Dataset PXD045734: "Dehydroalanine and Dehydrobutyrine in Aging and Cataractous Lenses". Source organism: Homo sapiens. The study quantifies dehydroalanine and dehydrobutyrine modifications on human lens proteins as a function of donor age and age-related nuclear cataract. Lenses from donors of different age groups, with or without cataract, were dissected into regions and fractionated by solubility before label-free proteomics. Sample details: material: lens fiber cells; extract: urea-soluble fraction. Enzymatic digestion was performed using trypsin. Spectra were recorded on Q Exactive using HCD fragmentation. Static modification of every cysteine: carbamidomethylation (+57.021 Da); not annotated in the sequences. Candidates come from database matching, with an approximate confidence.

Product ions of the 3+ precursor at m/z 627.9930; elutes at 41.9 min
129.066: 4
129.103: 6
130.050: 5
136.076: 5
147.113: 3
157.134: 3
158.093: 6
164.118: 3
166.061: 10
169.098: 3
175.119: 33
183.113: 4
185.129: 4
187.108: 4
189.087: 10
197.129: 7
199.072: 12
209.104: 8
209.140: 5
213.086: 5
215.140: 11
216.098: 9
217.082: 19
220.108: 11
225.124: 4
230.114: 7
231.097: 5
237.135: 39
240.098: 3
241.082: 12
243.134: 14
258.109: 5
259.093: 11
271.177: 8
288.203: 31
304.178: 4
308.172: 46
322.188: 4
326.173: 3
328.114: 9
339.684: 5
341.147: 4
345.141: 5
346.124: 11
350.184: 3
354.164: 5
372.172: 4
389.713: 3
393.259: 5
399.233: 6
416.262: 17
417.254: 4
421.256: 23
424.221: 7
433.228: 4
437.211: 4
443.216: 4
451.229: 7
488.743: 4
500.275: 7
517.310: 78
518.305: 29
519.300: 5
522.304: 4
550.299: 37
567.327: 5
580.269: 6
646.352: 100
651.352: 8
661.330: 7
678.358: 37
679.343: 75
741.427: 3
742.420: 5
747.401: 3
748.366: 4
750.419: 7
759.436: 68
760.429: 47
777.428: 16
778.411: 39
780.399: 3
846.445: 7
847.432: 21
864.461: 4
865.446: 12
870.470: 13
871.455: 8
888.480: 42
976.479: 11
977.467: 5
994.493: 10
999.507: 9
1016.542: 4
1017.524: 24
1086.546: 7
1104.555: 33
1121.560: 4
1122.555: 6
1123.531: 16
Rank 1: VHALEQ[Deamidated]VSQ[Deamidated]ELETQLR (probable, 90%)
Elemental formula: C80H132N22O30; Theoretical neutral mass: 1880.9480 Da; Precursor error: +4.9 ppm; Explained intensity: 77%; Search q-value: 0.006; From protein: Phakinin (BFSP2, Q13515); Protein positions: 122-137; Observed mass: 1880.957 Da; Residues the ladder does not order: V1-H2
Peak annotations: 157.134 [internal-AL-CO]; 158.093 [y1-NH3+]; 169.098 [internal-VS-H2O]; 175.119 [y1+]; 185.129 [internal-AL]; 187.108 [internal-VS]; 189.087 [internal-SQ[Deamidated]-CO]; 199.072 [internal-SQ[Deamidated]-H2O]; 209.104 [internal-HA]; 209.140 [a2+]; 213.086 [internal-ET-H2O]; 215.140 [internal-LE-CO]; 217.082 [internal-SQ[Deamidated]]; 225.124 [internal-LE-H2O]; 230.114 [internal-TQ]; 231.097 [internal-ET]; 237.135 [b2+]; 241.082 [internal-EQ[Deamidated]-H2O]; 243.134 [internal-LE]; 259.093 [internal-EQ[Deamidated]]; 271.177 [y2-NH3+]; 288.203 [y2+]; 308.172 [b3+]; 322.188 [internal-HAL]; 328.114 [internal-SQ[Deamidated]E-H2O]; 346.124 [internal-SQ[Deamidated]E]; 389.713 [b7++]; 393.259 [a4+]; 399.233 [y3-NH3+]; 416.262 [y3+]; 421.256 [b4+]; 424.221 [b8-H2O++]; 433.228 [b8++]; 443.216 [internal-ALEQ[Deamidated]]; 451.229 [internal-HALE]; 488.743 [b9-H2O++]; 517.310 [y4+]; 522.304 [a5+]; 550.299 [b5+]; 646.352 [y5+]; 651.352 [a6+]; 661.330 [b6-H2O+]; 679.343 [b6+]; 741.427 [y6-H2O+]; 750.419 [a7+]; 759.436 [y6+]; 778.411 [b7+]; 847.432 [b8-H2O+]; 865.446 [b8+]; 870.470 [y7-H2O+]; 871.455 [y7-NH3+]; 888.480 [y7+]; 976.479 [b9-H2O+]; 977.467 [b9-NH3+]; 994.493 [b9+]; 999.507 [y8-H2O+]; 1017.524 [y8+]; 1086.546 [y9-H2O+]; 1104.555 [y9+]; 1123.531 [b10+]